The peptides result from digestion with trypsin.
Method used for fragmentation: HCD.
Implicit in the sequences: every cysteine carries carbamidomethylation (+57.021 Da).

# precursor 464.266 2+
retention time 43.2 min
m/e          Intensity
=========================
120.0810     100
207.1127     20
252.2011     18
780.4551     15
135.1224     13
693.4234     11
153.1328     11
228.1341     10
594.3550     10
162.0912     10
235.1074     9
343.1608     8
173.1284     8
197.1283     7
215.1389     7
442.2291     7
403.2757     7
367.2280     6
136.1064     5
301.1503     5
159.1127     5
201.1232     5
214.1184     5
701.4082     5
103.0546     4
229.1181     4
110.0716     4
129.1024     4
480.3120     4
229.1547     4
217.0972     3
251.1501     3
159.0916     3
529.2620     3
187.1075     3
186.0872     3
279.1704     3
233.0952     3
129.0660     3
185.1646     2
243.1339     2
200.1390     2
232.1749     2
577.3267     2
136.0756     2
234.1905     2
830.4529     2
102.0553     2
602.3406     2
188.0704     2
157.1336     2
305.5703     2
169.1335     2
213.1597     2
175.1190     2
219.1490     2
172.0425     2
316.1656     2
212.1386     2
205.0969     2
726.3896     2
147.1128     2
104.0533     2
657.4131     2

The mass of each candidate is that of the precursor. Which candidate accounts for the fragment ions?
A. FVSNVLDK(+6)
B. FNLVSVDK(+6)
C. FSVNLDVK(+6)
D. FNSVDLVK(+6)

Answer: C

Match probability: 0.99
Assigned peaks:
  153.1328 y1+
  252.2011 y2+
  367.2280 y3+
  480.3120 y4+
  594.3550 y5+
  693.4234 y6+
  780.4551 y7+
  235.1074 b2+
  135.1224 y1-H2O+
  136.1064 y1-NH3+
  234.1905 y2-H2O+
  577.3267 y5-NH3+
  217.0972 b2-H2O+
  316.1656 b3-H2O+
  207.1127 a2+
  159.1127 int(SV-CO)
  187.1075 int(SV)
  200.1390 int(NL-CO)
  201.1232 int(LD-CO)
  214.1184 int(VN)
  228.1341 int(NL)
  229.1181 int(LD)
  301.1503 int(SVN)
  343.1608 int(NLD)
  442.2291 int(VNLD)
  120.0810 Imm-F